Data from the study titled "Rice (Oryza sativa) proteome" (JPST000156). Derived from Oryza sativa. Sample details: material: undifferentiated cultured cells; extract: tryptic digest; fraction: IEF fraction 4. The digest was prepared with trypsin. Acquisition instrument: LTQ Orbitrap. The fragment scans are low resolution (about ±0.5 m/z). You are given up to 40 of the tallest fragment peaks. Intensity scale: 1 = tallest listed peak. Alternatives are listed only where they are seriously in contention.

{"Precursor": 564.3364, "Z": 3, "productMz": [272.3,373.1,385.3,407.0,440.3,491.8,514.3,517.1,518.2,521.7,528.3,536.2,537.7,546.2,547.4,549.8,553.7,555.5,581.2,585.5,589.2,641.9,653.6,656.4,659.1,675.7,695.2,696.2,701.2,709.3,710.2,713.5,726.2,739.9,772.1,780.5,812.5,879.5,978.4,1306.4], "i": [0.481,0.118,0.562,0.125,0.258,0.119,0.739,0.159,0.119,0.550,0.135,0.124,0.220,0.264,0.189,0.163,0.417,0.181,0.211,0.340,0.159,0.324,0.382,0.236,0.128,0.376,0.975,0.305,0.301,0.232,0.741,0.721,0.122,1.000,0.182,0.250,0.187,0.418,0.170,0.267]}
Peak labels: 272.3 (y2), 385.3 (y3), 514.3 (y4), 585.5 (y5), 656.4 (y6), 713.5 (y7), 812.5 (y8), 407.0 (y8^2), 491.8 (y10^2), 739.9 (y15^2), 709.3 (b7), 780.5 (b8), 879.5 (b9), 978.4 (b10), 553.7 (b12^2), 589.2 (b13^2), 710.2 (b15^2), 440.3 (b9^2 or a5)
Ranked matches:
1. LVSPALQAVVGAAEIPR (prob. 99%)
Calculated mass: 1689.9778 Da | Precursor error: +5.7 ppm | Neutral mass: 1689.987 Da | Order taken from the database: L1-V2, S3-Q7, P16-R17